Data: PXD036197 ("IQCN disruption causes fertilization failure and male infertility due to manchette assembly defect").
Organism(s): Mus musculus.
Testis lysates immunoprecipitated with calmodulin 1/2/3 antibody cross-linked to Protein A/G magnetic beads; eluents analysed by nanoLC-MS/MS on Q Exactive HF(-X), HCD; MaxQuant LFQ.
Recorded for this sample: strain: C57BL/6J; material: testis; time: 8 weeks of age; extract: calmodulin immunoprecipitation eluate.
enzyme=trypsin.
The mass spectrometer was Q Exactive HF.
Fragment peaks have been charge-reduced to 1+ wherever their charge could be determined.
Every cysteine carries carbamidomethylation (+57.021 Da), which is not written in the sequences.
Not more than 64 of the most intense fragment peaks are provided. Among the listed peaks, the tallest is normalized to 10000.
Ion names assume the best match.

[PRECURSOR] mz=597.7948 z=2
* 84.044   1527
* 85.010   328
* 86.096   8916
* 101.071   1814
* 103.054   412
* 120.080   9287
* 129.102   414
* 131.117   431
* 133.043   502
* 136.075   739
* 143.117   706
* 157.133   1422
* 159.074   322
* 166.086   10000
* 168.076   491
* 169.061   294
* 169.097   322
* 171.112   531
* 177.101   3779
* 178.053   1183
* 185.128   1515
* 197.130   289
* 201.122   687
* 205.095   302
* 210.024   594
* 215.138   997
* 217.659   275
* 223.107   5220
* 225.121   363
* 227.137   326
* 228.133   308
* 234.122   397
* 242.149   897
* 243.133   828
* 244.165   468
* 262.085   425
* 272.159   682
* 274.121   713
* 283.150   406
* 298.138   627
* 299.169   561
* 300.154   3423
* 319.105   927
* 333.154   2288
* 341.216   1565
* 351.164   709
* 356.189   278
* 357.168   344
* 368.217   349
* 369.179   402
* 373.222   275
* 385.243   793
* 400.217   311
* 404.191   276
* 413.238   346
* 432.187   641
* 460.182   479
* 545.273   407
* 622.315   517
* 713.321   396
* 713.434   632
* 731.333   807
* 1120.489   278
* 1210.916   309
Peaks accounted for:
84.044	immonium Q-NH3
86.096	immonium L/I
101.071	immonium Q
120.080	immonium F
133.043	immonium C(cam)
143.117	int GL-CO
157.133	a2
159.074	int TG
166.086	y1
171.112	int GL
185.128	b2
205.095	y2-H2O
223.107	y2
242.149	int LQ
262.085	int CT
272.159	a3
274.121	int LC
299.169	int GLQ
300.154	b3
319.105	int CTG
333.154	y3-H2O
351.164	y3
356.189	int GLQG
385.243	a4
400.217	int TGLQ
413.238	b4
432.187	int LCTG
460.182	int ADLC
622.315	y6
713.321	b7-H2O
731.333	b7
Best candidate: LADLCTGLQGF - 99%
Modifications: only the fixed ones; Chemical formula: C52H83N13O17S; Explained intensity: 74%; Bonds covered: 8 of 10; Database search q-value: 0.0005; Organism: Mus musculus; Cleavage: one end was not made by the enzyme